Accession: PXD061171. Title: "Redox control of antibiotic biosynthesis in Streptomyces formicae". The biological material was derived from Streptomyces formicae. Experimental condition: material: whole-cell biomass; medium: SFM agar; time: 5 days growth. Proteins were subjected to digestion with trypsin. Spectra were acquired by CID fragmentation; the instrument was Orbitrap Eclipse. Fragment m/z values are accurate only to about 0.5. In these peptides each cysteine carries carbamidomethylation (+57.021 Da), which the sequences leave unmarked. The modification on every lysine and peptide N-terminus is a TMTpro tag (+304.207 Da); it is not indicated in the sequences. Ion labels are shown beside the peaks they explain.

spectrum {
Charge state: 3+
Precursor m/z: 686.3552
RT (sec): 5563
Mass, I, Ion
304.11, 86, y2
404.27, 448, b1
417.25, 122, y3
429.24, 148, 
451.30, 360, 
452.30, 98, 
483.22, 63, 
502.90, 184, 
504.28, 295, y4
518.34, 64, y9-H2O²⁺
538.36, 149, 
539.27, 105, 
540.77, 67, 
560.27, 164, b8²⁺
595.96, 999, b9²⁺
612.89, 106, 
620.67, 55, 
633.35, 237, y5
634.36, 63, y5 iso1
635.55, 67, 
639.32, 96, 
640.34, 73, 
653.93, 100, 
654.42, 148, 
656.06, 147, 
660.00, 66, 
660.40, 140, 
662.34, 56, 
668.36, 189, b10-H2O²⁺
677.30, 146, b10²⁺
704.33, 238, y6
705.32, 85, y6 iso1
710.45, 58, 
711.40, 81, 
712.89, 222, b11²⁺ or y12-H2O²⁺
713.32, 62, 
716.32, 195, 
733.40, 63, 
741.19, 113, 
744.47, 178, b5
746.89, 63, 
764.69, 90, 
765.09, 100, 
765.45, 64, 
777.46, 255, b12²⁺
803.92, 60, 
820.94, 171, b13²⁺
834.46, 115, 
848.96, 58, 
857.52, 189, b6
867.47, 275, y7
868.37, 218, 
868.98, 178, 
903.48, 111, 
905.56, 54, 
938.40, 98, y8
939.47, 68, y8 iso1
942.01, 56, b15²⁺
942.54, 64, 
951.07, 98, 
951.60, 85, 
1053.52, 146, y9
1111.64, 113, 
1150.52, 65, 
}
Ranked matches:
  VPGGELFDAYAESIER (confident)
Modifications: only the fixed ones
Calculated monoisotopic mass: 2056.0438 Da
Source protein: HTH cro/C1-type domain-containing protein (KY5_2560c, A0A291Q7Q7)
Residues: 222-237
Taxon: Streptomyces formicae